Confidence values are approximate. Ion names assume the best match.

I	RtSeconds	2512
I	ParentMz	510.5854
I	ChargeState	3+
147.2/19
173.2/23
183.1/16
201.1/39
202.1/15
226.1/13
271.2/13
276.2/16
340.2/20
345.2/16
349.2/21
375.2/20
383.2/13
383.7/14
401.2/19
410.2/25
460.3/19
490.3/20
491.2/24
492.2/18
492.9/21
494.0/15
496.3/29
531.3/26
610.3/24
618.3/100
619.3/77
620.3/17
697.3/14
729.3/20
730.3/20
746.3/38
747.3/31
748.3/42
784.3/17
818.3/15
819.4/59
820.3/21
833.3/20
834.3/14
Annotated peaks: y6 at 618.3; y7 at 746.3; b4 at 496.3; y5 at 531.3; b5 at 610.3; b9-H2O^2+ at 491.2; y3^2+ at 173.2; b6^2+ at 349.2; y8 at 833.3; y7-NH3 at 729.3; a3 at 340.2; y4 at 460.3; b7 at 784.3; y3 at 345.2; b7-H2O^2+ at 383.7; b6 at 697.3; b2 at 271.2
Proposed sequence: RNPQNSSQSADGLR (99%)
PTMs: none
Precursor mass error: +0.1 ppm
Share of listed intensity explained: 44%
Backbone bonds with an ion: 9 of 13
Species: Mus musculus
Observed mass: 1528.734 Da
Specificity: one end was not made by the enzyme

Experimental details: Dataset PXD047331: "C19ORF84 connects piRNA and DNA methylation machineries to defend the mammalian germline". Sampled organism(s): Mus musculus. Digestion enzyme: trypsin. MS instrument: Orbitrap Fusion Lumos | fragmentation: HCD. Fragment masses are of low resolution, good to about 0.5 m/z.